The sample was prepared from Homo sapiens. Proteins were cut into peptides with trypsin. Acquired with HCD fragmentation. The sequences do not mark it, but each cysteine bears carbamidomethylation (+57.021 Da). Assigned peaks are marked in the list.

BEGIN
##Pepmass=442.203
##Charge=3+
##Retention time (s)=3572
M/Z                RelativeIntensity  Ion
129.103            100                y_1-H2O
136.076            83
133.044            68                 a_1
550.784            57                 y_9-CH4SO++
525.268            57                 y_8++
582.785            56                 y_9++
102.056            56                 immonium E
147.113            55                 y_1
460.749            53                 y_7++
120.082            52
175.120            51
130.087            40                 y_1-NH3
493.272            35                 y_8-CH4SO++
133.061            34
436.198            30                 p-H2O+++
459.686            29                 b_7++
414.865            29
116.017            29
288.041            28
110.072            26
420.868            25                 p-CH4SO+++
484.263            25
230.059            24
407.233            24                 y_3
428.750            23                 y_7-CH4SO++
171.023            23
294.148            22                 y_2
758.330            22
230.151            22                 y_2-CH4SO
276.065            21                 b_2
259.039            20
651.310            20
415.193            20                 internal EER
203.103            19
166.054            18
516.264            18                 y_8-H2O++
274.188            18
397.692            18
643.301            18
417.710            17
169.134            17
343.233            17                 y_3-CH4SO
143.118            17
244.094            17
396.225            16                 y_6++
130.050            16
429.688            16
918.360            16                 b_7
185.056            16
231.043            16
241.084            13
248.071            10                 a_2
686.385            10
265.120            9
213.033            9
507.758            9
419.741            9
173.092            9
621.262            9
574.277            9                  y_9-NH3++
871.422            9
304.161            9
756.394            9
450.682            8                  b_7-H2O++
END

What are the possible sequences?
#1 CDEERLDIM(ox)K - 99%

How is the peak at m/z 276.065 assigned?
m/z 276.065 = b_2; the first 2 residues (CD), charge 1+.